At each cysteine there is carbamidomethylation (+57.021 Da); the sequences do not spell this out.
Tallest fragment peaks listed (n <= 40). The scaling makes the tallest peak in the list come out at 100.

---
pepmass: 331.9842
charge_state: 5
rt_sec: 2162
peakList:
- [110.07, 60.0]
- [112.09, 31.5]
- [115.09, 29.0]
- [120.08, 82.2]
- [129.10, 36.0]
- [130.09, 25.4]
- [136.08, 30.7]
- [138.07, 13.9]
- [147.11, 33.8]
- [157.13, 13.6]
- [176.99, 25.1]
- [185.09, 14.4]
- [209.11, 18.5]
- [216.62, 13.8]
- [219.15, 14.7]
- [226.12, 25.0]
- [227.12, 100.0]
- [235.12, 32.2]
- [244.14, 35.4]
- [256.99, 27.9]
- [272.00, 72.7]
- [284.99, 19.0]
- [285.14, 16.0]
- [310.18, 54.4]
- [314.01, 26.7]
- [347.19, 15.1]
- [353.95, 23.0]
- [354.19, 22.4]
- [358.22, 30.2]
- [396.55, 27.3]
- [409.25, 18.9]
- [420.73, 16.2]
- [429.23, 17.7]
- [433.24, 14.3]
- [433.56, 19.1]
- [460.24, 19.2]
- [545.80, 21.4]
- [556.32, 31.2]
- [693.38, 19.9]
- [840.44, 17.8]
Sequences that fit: {"SRPQPHIFHFVYK": "99%"}
PTMs: none; Formula: C80H114N22O17; Theoretical neutral mass: 1654.8732 Da; Mass error: +6.9 ppm; Intensity explained: 63%; From protein: Ras and Rab interactor 2 (RIN2, Q8WYP3); Protein positions: 862-874; Neutral mass: 1654.885 Da
Peak labels:
* 110.07 = immonium H
* 112.09 = immonium R-NH3
* 120.08 = immonium F
* 129.10 = y(1)-H2O
* 130.09 = y(1)-NH3
* 136.08 = immonium Y
* 147.11 = y(1)
* 226.12 = PQ internal
* 227.12 = b(2)-NH3
* 235.12 = PH internal
* 244.14 = b(2)
* 285.14 = FH internal
* 310.18 = y(2)
* 347.19 = y(5)++
* 396.55 = y(9)+++
* 409.25 = y(3)
* 420.73 = y(6)++
* 545.80 = y(8)++
* 556.32 = y(4)
* 693.38 = y(5)
* 840.44 = y(6)

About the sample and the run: The origin of the sample is Homo sapiens. Dissociation method: HCD.